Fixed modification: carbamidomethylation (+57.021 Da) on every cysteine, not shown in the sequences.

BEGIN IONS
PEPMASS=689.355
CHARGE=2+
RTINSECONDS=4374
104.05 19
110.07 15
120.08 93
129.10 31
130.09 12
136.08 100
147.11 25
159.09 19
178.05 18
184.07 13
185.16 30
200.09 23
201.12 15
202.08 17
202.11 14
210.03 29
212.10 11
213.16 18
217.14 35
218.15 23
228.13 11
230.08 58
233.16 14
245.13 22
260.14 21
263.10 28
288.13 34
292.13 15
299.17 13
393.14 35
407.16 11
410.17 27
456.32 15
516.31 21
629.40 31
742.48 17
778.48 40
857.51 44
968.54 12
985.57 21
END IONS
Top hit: NDYQDIINAIAK
Confidence: confident
Mods: none | Share of listed intensity explained: 49% | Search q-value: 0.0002 | Taxon: Porites lobata | Precursor neutral mass: 1376.695 Da | Residues the ladder does not order: N1-D2, N8-I10
Interpreted peaks:
mz,ion
129.10,y1-H2O
130.09,y1-NH3
136.08,immonium Y
147.11,y1
201.12,y2-NH3
202.08,a2
218.15,y2
228.13,int(IN)
230.08,b2
292.13,int(YQ)
299.17,int(INA)
393.14,b3
407.16,int(DYQ)
516.31,y5
629.40,y6
742.48,y7
857.51,y8
968.54,y9-NH3
985.57,y9

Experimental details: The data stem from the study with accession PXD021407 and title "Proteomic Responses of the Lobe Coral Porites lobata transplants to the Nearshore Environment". organism=Porites lobata. Conditions of this sample: material: coral fragment; extract: host S9 post-mitochondrial protein fraction, tryptic digest. Digest: trypsin. Fragmentation by HCD; spectra measured on Q Exactive.